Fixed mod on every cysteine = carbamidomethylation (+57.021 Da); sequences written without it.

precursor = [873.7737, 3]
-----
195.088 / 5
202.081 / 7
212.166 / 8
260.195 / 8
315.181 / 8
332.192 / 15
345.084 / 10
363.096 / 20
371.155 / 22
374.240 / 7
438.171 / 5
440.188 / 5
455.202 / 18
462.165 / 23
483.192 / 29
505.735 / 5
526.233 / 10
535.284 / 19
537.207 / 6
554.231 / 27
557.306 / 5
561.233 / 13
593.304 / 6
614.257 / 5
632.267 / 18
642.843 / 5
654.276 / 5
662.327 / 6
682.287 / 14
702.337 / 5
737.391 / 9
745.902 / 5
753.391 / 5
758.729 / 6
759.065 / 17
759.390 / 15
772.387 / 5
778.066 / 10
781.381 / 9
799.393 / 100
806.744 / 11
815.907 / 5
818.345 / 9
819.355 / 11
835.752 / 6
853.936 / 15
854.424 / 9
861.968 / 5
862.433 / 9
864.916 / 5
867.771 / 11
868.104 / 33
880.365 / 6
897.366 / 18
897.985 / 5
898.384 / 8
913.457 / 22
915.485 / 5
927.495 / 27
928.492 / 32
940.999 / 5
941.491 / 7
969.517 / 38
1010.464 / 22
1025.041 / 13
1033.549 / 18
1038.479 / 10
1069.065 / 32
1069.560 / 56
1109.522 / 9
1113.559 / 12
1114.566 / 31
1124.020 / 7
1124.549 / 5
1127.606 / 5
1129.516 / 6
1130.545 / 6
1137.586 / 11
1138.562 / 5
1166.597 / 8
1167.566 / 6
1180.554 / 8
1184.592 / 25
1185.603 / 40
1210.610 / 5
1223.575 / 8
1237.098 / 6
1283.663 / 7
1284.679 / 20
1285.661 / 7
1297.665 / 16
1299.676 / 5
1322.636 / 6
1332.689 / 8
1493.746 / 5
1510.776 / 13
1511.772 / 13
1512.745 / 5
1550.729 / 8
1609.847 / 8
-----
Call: NSSGHAQGSAIVNVLDRPGPCQNLK
ID confidence: 0.99
Modifications: only the fixed ones; Calculated mass: 2618.2983 Da; Mass error: +0.4 ppm; Cleavages seen: 20 of 24; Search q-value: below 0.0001; Observed mass: 2618.299 Da
Matched peaks: 195.088: int(GH), 202.081: b2, 260.195: y2, 374.240: y3, 440.188: b10-18^2+, 455.202: a5, 483.192: b5, 505.735: b11^2+, 526.233: a6, 535.284: y9^2+, 537.207: b6-17, 554.231: b6, 662.327: y5, 682.287: b7, 759.390: y6, 806.744: y23^3+, 835.752: y24^3+, 853.936: b17^2+, 861.968: y15^2+, 867.771: parent-18^3+, 868.104: parent-17^3+, 880.365: b10-17, 897.366: b10, 913.457: y8, 940.999: y17^2+, 969.517: y18^2+, 1010.464: b11, 1025.041: y19-17^2+, 1033.549: y19^2+, 1069.065: y20^2+, 1069.560: y9, 1109.522: b12, 1137.586: y21^2+, 1166.597: y10-18, 1167.566: y10-17, 1180.554: b23^2+, 1184.592: y10, 1223.575: b13, 1237.098: b24^2+, 1297.665: y11, 1322.636: b14, 1493.746: y13-17, 1510.776: y13, 1511.772: y13 iso1, 1550.729: b16, 1609.847: y14

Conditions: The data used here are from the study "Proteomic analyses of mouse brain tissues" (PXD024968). Sample species: Mus musculus. enzyme=trypsin. Acquisition details: instrument Q Exactive HF, fragmentation HCD.